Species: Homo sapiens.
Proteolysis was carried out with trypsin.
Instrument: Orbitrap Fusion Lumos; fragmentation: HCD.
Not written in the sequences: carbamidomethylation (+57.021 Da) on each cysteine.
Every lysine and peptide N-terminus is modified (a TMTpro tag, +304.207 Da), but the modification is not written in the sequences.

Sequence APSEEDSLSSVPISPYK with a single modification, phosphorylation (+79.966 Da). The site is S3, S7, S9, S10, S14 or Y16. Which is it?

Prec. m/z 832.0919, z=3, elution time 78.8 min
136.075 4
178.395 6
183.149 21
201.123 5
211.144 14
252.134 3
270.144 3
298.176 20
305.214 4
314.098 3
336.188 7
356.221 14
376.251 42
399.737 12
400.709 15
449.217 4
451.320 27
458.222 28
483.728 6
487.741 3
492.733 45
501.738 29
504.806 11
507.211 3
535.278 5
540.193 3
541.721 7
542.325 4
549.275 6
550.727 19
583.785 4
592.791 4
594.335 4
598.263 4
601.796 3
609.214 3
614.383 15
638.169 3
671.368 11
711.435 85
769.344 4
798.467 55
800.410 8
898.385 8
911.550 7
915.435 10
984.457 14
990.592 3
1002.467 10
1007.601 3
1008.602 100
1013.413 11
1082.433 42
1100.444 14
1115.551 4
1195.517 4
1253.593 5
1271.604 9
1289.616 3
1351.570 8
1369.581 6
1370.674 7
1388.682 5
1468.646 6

The modification is placed on S3, which gives APS(ph)EEDSLSSVPISPYK. ion(s): b4 at 769.344, b5 at 898.385 and b6 at 1013.413 | fits: S3 | does not fit: S7. S3, not S9, is consistent with b5 at 898.385, b6 at 1013.413 and b7 at 1100.444. S3, not S10, is consistent with b5 at 898.385, b6 at 1013.413 and b7 at 1100.444.

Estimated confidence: 0.99
Fragment matches:
mz,ion
136.075,imm. Y
183.149,int(PI-CO)
201.123,int(SL)
211.144,int(PI)
298.176,int(PIS)
305.214,intact tag
356.221,y3++
376.251,b1
399.737,y4++
451.320,y1
504.806,y6++
542.325,b3-H3PO4
614.383,y2
638.169,int(PS(ph)EED)
671.368,b4-H3PO4
711.435,y3
769.344,b4
798.467,y4
800.410,b5-H3PO4
898.385,b5
911.550,y5
915.435,b6-H3PO4
990.592,y6-H2O
1002.467,b7-H3PO4
1008.602,y6
1013.413,b6
1082.433,b7-H2O
1100.444,b7
1115.551,b8-H3PO4
1195.517,b8-H2O
1289.616,b10-H3PO4
1369.581,b10-H2O
1388.682,b11-H3PO4
1468.646,b11-H2O